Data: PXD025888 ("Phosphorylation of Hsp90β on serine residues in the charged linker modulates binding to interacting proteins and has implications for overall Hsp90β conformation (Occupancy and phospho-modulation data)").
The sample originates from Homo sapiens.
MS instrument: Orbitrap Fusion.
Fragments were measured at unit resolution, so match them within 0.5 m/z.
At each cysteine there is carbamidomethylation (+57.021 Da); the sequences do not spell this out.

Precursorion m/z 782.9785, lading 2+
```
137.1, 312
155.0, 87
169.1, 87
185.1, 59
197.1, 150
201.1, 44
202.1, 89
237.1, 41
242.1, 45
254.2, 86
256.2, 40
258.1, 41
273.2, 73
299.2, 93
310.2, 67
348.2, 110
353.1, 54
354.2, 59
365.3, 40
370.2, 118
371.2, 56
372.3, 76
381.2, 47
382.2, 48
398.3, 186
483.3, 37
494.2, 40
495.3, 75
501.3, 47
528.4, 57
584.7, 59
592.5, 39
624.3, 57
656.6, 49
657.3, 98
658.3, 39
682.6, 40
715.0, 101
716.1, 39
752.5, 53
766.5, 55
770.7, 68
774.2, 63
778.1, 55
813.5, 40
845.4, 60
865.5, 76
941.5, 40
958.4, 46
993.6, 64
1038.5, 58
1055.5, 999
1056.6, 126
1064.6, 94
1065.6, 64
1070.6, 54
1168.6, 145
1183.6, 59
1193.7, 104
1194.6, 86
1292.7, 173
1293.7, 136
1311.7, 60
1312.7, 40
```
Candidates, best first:
- K[Label:13C(6)15N(2)]K[Label:13C(6)15N(2)]VEAQLQELQVK[Label:13C(6)15N(2)]: 99%
Modifications: a heavy SILAC label on K1, a heavy SILAC label on K2 and a heavy SILAC label on K13; Chemical formula: C50[13C]18H121N13[15N]6O21; Monoisotopic mass: 1563.9410 Da; Mass error: +0.9 ppm; Intensity explained: 42%; Precursor neutral mass: 1563.942 Da; Order not fixed by the main ion series: none
Explained peaks:
| m/z | ion |
|---|---|
| 137.1 | y1-H2O |
| 398.3 | b7-H2O++ |
| 1292.7 | y11 |
| 1193.7 | y10 |
| 715.0 | y12++ |
| 1064.6 | y9 |
| 155.0 | y1 |
| 1194.6 | y10 iso1 |
| 254.2 | y2 |
| 865.5 | y7 |
| 372.3 | b3 |
| 495.3 | y4 |
| 273.2 | b2 |
| 993.6 | y8 |
| 1065.6 | y9 iso1 |
| 1311.7 | b11 |
| 1183.6 | b10 |
| 354.2 | b3-H2O |
| 624.3 | y5 |
| 1070.6 | b9 |
| 752.5 | y6 |
| 382.2 | y3 |
| 501.3 | b4 |
| 237.1 | y2-NH3 |
| 256.2 | b2-NH3 |
| 365.3 | y3-NH3 |
| 813.5 | b7 |
| 1312.7 | b11 iso1 |
| 941.5 | b8 |
| 483.3 | b4-H2O |